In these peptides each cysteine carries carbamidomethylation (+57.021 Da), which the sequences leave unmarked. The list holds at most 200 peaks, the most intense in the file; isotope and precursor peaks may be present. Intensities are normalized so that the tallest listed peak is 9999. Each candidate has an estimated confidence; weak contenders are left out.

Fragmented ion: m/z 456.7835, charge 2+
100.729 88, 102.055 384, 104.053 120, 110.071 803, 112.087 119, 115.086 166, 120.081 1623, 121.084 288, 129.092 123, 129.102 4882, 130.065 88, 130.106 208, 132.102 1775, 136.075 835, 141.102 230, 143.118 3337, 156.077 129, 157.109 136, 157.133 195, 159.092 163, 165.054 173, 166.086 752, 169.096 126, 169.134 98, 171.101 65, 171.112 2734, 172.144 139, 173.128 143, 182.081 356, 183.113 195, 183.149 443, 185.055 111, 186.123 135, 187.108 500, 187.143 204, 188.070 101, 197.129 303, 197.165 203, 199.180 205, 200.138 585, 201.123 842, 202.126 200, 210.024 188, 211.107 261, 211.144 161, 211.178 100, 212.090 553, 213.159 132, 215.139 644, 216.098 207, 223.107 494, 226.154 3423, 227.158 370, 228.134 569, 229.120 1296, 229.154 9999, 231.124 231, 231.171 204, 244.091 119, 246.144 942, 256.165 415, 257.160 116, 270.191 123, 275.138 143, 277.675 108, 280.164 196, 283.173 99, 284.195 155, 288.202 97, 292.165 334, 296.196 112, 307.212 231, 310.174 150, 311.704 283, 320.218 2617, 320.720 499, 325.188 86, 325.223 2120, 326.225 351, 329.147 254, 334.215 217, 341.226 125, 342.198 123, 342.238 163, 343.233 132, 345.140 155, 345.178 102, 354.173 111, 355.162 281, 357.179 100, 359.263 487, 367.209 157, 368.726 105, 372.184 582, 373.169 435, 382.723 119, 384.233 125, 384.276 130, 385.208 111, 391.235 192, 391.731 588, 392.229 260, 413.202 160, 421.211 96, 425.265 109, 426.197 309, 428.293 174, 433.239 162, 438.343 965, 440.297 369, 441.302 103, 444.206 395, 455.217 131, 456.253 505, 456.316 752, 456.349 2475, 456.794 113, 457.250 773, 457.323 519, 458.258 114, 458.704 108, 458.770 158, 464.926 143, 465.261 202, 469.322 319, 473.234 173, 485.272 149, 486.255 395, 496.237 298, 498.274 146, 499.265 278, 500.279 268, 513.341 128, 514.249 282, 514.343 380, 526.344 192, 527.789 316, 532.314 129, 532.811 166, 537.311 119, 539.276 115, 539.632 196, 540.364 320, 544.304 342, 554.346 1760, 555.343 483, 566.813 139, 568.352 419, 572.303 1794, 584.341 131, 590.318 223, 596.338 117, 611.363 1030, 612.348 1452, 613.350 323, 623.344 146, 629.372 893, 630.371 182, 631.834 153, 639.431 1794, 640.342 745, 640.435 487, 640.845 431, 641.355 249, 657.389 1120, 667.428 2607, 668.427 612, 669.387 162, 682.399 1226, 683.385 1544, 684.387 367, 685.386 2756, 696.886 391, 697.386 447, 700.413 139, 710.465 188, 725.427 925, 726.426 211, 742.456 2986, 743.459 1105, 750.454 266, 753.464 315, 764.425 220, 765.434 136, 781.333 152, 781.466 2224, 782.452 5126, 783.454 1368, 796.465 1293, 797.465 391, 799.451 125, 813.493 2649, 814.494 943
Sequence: VALRNINL
Assignment confidence: near certain
Formula: C40H73N13O11
Theoretical neutral mass: 911.5553 Da
Precursor error: -3.1 ppm
Bonds covered: 7 of 7
Order taken from the database: none
Peak labels: 132.102 [y1 +L], 246.144 [y2 +N], 629.372 [y5 +RNI], 742.456 [y6 +L], 813.493 [y7 +A], 171.112 [b2 +VA], 284.195 [b3 +L], 440.297 [b4 +R], 277.675 [b5++ +N], 667.428 [b6 +I], 334.215 [b6++], 781.466 [b7 +N], 391.235 [b7++], 228.134 [y2-H2O], 229.120 [y2-NH3], 342.198 [y3-NH3], 612.348 [y5-NH3], 725.427 [y6-NH3], 796.465 [y7-NH3], 537.311 [b5-NH3], 382.723 [b7-NH3++], 143.118 [a2], 639.431 [a6], 341.226 [internal ALR], 384.233 [internal LRN], 498.274 [internal RNIN], 112.087 [imm(R-NH3)], 441.302 [b4 M+1], 613.350 [y5-NH3 M+1], 630.371 [y5 M+1], 640.435 [a6 M+1], 668.427 [b6 M+1], 726.426 [y6-NH3 M+1], 743.459 [y6 M+1], 797.465 [y7-NH3 M+1], 814.494 [y7 M+1]
Likely also present: KAGDTVIPL, 2+, precursor 457.27. Ions: 200.138 [b2], 229.154 [y2], 257.160 [b3], 342.238 [y3], 473.234 [b5], 572.303 [b6], 685.386 [b7]

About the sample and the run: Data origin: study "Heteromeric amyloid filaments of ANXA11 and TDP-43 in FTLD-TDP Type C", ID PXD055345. The sample was obtained from Homo sapiens. The peptides come from proteins digested with chymotrypsin. For these measurements the instrument was Q Exactive Plus and fragmentation was done by HCD.